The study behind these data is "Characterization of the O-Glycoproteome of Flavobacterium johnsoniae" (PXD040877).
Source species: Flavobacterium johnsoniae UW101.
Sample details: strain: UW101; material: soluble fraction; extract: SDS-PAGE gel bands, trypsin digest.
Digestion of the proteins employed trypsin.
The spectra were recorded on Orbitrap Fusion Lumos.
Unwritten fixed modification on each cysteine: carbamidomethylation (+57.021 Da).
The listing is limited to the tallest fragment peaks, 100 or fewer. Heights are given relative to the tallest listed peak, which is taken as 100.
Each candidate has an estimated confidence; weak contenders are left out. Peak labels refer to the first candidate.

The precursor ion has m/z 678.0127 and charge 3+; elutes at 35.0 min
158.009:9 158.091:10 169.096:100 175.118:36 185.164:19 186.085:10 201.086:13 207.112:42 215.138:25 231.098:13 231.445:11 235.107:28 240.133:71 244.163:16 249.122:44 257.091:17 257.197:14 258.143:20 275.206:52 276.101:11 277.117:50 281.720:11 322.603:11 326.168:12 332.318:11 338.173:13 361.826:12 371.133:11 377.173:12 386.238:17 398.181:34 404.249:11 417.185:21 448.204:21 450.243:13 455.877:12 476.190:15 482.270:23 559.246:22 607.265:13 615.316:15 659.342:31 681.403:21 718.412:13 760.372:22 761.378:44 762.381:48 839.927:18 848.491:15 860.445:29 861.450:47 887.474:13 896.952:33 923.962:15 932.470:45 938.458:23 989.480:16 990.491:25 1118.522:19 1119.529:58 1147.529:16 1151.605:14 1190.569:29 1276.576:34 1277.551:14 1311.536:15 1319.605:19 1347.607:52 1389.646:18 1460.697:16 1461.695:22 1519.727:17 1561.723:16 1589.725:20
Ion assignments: 275.206: y2; 404.249: y3; 839.927: y14^2; 896.952: y15^2; 932.470: y16^2; 169.096: b2; 240.133: b3; 559.246: b10^2; 257.197: y2-H2O; 386.238: y3-H2O; 923.962: y16-NH3^2
Top hit: [Delta:H(2)C(2)]-AAANDESFREVVAEIEKK, very low, 35%
Neutral mass: 2031.016 Da